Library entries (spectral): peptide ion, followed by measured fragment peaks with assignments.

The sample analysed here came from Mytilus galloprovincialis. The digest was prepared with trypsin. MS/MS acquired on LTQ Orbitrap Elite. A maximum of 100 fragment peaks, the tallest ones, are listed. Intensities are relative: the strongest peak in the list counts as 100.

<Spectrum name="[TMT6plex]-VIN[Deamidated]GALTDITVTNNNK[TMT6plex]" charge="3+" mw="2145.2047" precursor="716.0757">
<mz>110.0701 120.0807 136.0759 141.1023 149.8816 157.1334 171.0762 173.1283 173.1490 175.1186 175.1563 188.1599 197.1283 201.1231 215.1383 216.0979 217.0818 229.1182 230.1700 248.1803 252.9714 253.2411 257.2546 258.1445 259.2743 286.1390 301.2436 312.1553 313.2414 314.7519 318.2447 326.4097 329.2388 330.1660 330.2704 331.2181 345.3640 376.2760 408.7575 442.3228 452.3021 472.8692 473.2924 478.9498 483.7577 490.3190 501.2204 505.3167 557.3481 571.3412 587.3284 604.3602 614.3704 628.3860 640.3582 644.3823 657.4178 684.3471 685.4072 701.3800 706.4049 718.4037 724.3816 729.3752 731.5173 747.3370 766.9456 770.4987 775.4208 777.7993 784.4125 790.4626 798.0096 798.4913 802.4230 819.4516 824.7466 833.6057 881.5271 899.5346 901.4913 918.5155 972.4205 996.5627 1002.5397 1014.5652 1019.5634 1057.0640 1127.6459 1160.0164 1184.6802 1210.6836 1228.6965 1312.0226 1343.9097 1466.2891 1526.7893 1571.9713 1581.5958 1953.7900</mz>
<abundance>26 13 4 4 2 2 3 7 3 4 3 3 8 13 3 4 4 5 66 7 2 56 57 12 82 3 8 10 3 3 3 2 10 5 6 3 3 26 3 17 2 3 4 3 3 16 2 3 34 3 4 17 21 4 3 15 17 4 89 7 3 19 3 6 2 4 3 9 4 3 3 3 3 33 12 44 4 4 5 10 7 10 3 4 4 100 7 4 7 4 4 13 4 4 4 4 4 4 4 5</abundance>
<annotation>"" "" "" "" "" "" "" "internal TV-CO" "" "" "" "" "internal LT-H2O" "internal TV" "internal LT" "internal TN" "internal TD" "internal IN[Deamidated]" "intact tag" "" "" "" "" "" "" "internal IN[Deamidated]G" "a1" "internal LTD-H2O" "" "" "" "" "b1" "internal LTD" "" "" "" "y1" "" "b2" "" "" "y2-NH3" "" "" "y2" "" "" "b3" "" "y3-NH3" "y3" "b4" "" "" "" "" "" "b5" "y4-NH3" "" "y4" "" "" "" "" "" "a6" "" "" "" "" "" "b6" "y5-NH3" "y5" "" "" "b7-H2O" "b7" "y6-NH3" "y6" "" "b8-H2O" "y7-NH3" "b8" "y7" "" "b9" "" "" "b10-H2O" "b10" "" "" "" "" "" "" ""</annotation>
</Spectrum>
How sure: confident, 99%

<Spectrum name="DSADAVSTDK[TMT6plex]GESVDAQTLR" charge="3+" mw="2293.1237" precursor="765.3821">
<mz>105.5381 107.0180 107.6254 110.9475 111.4668 112.0872 119.7686 140.9584 159.0766 162.4365 175.0716 175.1192 185.0558 185.0932 187.0720 203.0663 217.5631 224.3527 225.1928 230.1702 232.6064 237.0887 251.2481 255.2612 256.0933 258.1094 261.2689 274.1045 294.8086 300.1198 303.3683 343.1263 355.1259 357.1907 371.1205 380.9294 388.4085 389.1309 391.0735 404.9413 433.4738 442.1604 460.1698 485.4823 508.3448 574.3299 588.3472 604.0839 697.1022 703.3755 717.2958 781.0134 845.4561 851.3567 868.4567 870.6416 889.4724 945.6541 971.4484 1075.5454 1167.4248 1211.6921 1234.6814 1241.6858 1247.6404 1275.6683 1310.8022 1364.5516 1475.3921 1521.4966 1577.7620 1578.7750 1580.7910 1582.7778 1679.8389 1806.6111 1846.8617 1863.8785 1962.3846</mz>
<abundance>4 5 5 4 4 8 5 5 25 4 33 25 31 6 13 30 5 5 5 25 5 5 48 47 32 9 44 18 6 7 5 6 8 6 11 7 48 36 6 7 6 13 12 10 6 6 100 7 7 19 8 7 13 8 10 8 25 9 10 39 9 9 11 9 10 13 9 9 10 11 21 53 42 13 12 11 12 12 15</abundance>
<annotation>"" "" "" "" "" "immonium R-NH3" "" "" "" "" "a2" "y1" "b2-H2O" "" "" "b2" "" "" "" "intact tag" "" "" "" "" "b3-H2O" "internal ADA" "" "b3" "" "" "" "" "" "" "b4-H2O" "" "" "b4" "" "" "" "b5-H2O" "b5" "" "" "" "y5" "" "" "y6" "" "" "" "" "y14²⁺" "" "y8" "" "" "y10" "" "" "" "" "" "" "" "" "" "" "" "" "" "" "" "" "" "" ""</annotation>
</Spectrum>
How sure: confident, 99%

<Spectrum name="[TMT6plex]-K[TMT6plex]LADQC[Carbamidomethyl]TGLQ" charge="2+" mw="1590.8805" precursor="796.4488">
<mz>106.6965 110.0711 133.0431 136.8887 143.1180 143.2184 147.0764 152.0172 156.7220 157.5966 160.3699 162.6541 162.8179 163.3302 163.4515 165.7302 188.6081 204.6657 206.2380 226.9394 230.1703 235.6963 251.2483 252.6044 255.2606 256.8022 257.2554 260.1605 261.2688 289.9682 290.4351 296.3458 301.0963 328.4222 347.6686 429.3017 432.7017 443.7906 449.6190 457.7593 486.5303 517.7766 536.5345 545.3888 559.4305 587.4274 591.7233 666.8738 672.5162 683.7240 700.5117 728.4498 729.4535 754.4727 771.5475 778.1722 857.5086 865.7637 886.5760 986.6334 1014.6343 1017.5520 1146.6576 1174.6475 1175.6030 1247.7170 1260.6987 1276.7197 1288.6965 1304.7456 1305.4880 1332.7271 1377.3708 1405.7246 1417.8228 1433.7632 1463.1433</mz>
<abundance>2 2 4 3 5 2 35 4 3 2 2 3 2 2 3 2 3 3 2 2 23 3 13 2 13 3 92 8 100 3 3 2 4 3 3 5 3 3 4 3 3 3 3 3 4 21 4 5 5 4 9 8 17 4 5 3 6 5 41 7 13 6 13 10 10 11 5 5 8 7 5 17 7 5 8 12 6</abundance>
<annotation>"" "" "immonium C(cam)" "" "" "" "y1" "" "" "" "" "" "" "" "" "" "" "" "" "" "intact tag" "" "" "" "" "" "" "y2" "" "" "" "" "" "" "" "" "" "" "" "" "" "" "" "" "a1" "b1" "" "b8²⁺" "a2" "" "b2" "" "" "" "b3" "" "" "" "b4" "a5" "b5" "" "" "" "" "" "" "" "" "a8" "" "b8" "" "" "" "" ""</annotation>
</Spectrum>
How sure: confident, 99%